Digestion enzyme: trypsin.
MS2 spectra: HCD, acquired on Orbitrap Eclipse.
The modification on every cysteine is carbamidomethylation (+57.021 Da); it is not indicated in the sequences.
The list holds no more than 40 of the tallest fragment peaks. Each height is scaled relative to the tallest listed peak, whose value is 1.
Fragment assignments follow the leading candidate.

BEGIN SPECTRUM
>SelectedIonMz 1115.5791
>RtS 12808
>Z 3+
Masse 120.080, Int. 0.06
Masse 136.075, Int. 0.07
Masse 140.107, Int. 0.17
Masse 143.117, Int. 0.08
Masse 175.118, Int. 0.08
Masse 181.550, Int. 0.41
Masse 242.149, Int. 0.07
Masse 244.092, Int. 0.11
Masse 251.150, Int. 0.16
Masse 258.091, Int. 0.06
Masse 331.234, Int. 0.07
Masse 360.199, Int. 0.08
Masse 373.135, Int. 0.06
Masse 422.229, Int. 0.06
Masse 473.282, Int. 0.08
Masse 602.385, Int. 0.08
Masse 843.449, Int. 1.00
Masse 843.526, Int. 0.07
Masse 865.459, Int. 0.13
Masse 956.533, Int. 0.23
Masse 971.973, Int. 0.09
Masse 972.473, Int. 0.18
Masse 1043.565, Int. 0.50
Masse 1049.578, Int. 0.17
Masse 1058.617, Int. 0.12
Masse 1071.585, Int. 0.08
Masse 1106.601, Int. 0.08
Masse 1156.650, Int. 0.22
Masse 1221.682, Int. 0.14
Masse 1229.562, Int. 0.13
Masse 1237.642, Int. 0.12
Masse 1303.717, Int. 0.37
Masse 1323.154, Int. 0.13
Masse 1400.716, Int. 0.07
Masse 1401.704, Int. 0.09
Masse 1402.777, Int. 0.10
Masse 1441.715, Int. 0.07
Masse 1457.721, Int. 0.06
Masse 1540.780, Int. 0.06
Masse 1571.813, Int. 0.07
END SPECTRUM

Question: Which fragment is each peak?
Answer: y1 at 175.118 | y3 at 360.199 | y4 at 473.282 | y7 at 843.449 | y7^2 at 422.229 | y8 at 956.533 | y9 at 1043.565 | y10 at 1156.650 | y11 at 1303.717 | y12 at 1402.777 | b2 at 251.150 | b8 at 865.459 | b9 at 1049.578 | b10 at 1106.601 | b11 at 1237.642 | b12 at 1400.716 | b13 at 1457.721 | b17^2 at 971.973 | int. K(prop)G at 242.149 | int. EN at 244.092 | int. PC at 258.091 | int. ENE at 373.135 | imm. F at 120.080 | imm. Y at 136.075 | b17^2 13C at 972.473

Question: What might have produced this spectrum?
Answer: {"IHPVSTMVK(prop)GMYGIENEVFLSLPCILNAR": "highly likely"}

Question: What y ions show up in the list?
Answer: y1, y3, y4, y7, y8, y9, y10, y11 and y12.